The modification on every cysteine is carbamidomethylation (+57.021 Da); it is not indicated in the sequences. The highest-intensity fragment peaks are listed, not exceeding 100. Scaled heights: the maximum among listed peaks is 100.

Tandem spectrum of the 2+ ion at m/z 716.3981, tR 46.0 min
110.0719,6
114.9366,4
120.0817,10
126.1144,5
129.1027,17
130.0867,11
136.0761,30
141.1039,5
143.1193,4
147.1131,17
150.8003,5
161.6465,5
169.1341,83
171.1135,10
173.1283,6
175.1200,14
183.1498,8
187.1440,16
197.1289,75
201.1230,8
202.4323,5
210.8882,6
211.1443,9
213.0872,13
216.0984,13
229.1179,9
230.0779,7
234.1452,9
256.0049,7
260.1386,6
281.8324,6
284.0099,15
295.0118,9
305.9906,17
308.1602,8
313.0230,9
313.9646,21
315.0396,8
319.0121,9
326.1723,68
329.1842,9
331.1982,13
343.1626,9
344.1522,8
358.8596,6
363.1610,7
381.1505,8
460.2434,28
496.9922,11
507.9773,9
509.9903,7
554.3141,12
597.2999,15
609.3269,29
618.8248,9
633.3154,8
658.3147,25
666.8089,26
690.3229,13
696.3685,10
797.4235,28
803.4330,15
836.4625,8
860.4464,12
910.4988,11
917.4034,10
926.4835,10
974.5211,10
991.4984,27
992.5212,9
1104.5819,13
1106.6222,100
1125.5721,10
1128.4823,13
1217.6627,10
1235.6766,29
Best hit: PVEPVLTVHPESK 99%
Elemental formula: C65H106N16O20
Calculated mass: 1430.7769 Da
Mass error: +3.3 ppm
Share of listed intensity explained: 49%
Bonds covered: 9 of 12
Source protein: Pinin (PNN, Q9H307)
Residues: 541-553
Measured neutral mass: 1430.782 Da
Order not fixed by the main ion series: P1-V2, P4-V5, P10-E11
Annotated peaks: 1106.6222 [y10], 169.1341 [a2], 197.1289 [b2], 326.1723 [b3], 609.3269 [y11-H2O++], 1235.6766 [y11], 460.2434 [y4], 797.4235 [y7], 129.1027 [y1-H2O], 147.1131 [y1], 597.2999 [y5], 910.4988 [y8], 130.0867 [y1-NH3], 1217.6627 [y11-H2O], 696.3685 [y6], 234.1452 [y2], 229.1179 [internal-VE], 201.1230 [internal-TV], 308.1602 [b3-H2O], 173.1283 [internal-TV-CO], 110.0719 [imm. H]

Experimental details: The sample comes from Homo sapiens. Peptide fragmentation: HCD.